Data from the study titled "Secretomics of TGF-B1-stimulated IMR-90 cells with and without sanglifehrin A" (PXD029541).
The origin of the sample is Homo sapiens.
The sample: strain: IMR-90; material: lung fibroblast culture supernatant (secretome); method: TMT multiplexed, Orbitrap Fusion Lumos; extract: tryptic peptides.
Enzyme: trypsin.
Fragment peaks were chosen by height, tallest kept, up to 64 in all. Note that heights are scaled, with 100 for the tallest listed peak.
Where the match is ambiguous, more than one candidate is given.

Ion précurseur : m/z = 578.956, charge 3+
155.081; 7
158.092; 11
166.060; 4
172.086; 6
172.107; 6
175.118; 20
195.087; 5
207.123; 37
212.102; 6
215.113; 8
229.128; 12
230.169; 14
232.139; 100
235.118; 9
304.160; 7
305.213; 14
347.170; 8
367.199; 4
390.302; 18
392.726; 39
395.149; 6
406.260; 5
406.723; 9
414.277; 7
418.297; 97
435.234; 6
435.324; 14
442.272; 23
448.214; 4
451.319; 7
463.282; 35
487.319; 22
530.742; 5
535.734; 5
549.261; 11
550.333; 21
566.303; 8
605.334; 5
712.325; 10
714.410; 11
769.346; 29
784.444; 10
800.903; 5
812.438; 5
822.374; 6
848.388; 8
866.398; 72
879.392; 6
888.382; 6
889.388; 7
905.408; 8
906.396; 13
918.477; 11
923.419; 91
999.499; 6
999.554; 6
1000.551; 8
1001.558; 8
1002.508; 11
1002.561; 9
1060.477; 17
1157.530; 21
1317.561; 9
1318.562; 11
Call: (tmtpro)-IC(cam)PHGPGYTTDGR, probability 0.99
PTMs: a TMTpro tag on the N-terminus and carbamidomethylation on C2
Formula: C68[13C]7H116N20[15N]2O23S
Matched intensity: 69%
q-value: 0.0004
Taxon: Homo sapiens
Residues whose order the peaks leave open: none
Fragment ions: 232.14 -> y2, 418.30 -> b1, 923.42 -> y9, 866.40 -> y8, 207.12 -> int(PH-CO), 769.35 -> y7, 550.33 -> a2, 1157.53 -> y11, 175.12 -> y1, 390.30 -> a1, 1060.48 -> y10, 305.21 -> tag ion, 906.40 -> y9-NH3, 549.26 -> y5, 1318.56 -> y12 iso1, 158.09 -> y1-NH3, 712.33 -> y6, 784.44 -> a4, 406.72 -> b4++, 1317.56 -> y12, 235.12 -> int(PH), 848.39 -> y8-H2O, 905.41 -> y9-H2O, 347.17 -> y3, 215.11 -> y2-NH3, 155.08 -> int(GP), 212.10 -> int(GPG), 435.23 -> b5++, 395.15 -> int(C(cam)PH), 530.74 -> y10++, 812.44 -> b4, 195.09 -> int(HG), 448.21 -> y4